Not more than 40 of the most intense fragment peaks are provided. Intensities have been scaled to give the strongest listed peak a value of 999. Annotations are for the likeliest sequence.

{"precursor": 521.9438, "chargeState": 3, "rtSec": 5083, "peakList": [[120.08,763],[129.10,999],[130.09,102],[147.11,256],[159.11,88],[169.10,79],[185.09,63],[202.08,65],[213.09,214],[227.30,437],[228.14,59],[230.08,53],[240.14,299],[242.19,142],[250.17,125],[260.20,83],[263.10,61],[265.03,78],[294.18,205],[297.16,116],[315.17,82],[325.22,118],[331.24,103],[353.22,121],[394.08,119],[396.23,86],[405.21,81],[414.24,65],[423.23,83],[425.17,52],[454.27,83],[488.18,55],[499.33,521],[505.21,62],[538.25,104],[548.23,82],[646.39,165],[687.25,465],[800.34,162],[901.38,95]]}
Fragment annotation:
m/z 129.10: y1-H2O
m/z 120.08: Imm-F
m/z 499.33: y5
m/z 240.14: internal PAA
m/z 147.11: y1
m/z 646.39: y6
m/z 242.19: y2-H2O
m/z 250.17: y5^2
m/z 353.22: internal PAAI
m/z 297.16: b3-H2O
m/z 331.24: y3
m/z 130.09: y1-NH3
m/z 396.23: b4-H2O
m/z 260.20: y2
m/z 315.17: b3
m/z 414.24: b4
m/z 505.21: internal FDNQ
m/z 228.14: b2
What it could be:
  INSVFDNQFPAAIK, confident, 99%
Elemental formula: C72H110N18O21
Calculated mass: 1562.8093 Da
Share of listed intensity explained: 59%
Bond coverage: 8 of 13

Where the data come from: The sample material stems from Arabidopsis thaliana. Recorded for this sample: strain: Col-0; material: seedlings, 7-day-old; extract: streptavidin pull-down of biotinylated proteins, on-bead trypsin digest. Digested with trypsin. Acquisition details: instrument Orbitrap Exploris 480, fragmentation HCD.